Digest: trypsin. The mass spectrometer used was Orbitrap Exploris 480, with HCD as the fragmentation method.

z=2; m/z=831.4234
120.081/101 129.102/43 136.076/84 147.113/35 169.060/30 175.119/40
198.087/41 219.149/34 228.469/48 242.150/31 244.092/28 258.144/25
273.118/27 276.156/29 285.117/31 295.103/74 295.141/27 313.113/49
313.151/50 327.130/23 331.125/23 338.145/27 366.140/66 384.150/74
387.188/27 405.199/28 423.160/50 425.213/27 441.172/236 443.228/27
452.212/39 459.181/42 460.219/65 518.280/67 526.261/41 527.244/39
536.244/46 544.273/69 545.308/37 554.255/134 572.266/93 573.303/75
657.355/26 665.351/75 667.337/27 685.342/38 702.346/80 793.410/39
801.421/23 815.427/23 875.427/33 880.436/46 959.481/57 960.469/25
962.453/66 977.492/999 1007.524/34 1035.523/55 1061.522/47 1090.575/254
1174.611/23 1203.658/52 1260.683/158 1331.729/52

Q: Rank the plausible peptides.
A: EGGSAGLIPSQFLEEK
Estimated confidence: 99%

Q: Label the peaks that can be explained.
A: immonium F (120.081), y1-H2O (129.102), y1 (147.113), b2-H2O (169.060), internal AGL (242.150), b3 (244.092), y2-H2O (258.144), internal GGSA (273.118), y2 (276.156), internal PSQ-H2O (295.141), b4-H2O (313.113), internal PSQ (313.151), b4 (331.125), b5-H2O (384.150), y3-H2O (387.188), y3 (405.199), b6-H2O (441.172), b6 (459.181), internal PSQF (460.219), y4 (518.280), a7 (544.273), b7-H2O (554.255), b7 (572.266), internal PSQFL (573.303), y12-H2O++ (657.355), y5 (665.351), b8-H2O (667.337), b8 (685.342), internal PSQFLE (702.346), y6 (793.410), y7 (880.436), y8-H2O (959.481), y8-NH3 (960.469), y8 (977.492), y9 (1090.575), y10 (1203.658), y11 (1260.683), y12 (1331.729)

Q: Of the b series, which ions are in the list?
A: b3, b4, b6, b7 and b8.

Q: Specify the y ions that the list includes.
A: y1, y2, y3, y4, y5, y6, y7, y8, y9, y10, y11 and y12.

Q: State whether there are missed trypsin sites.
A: No missed sites.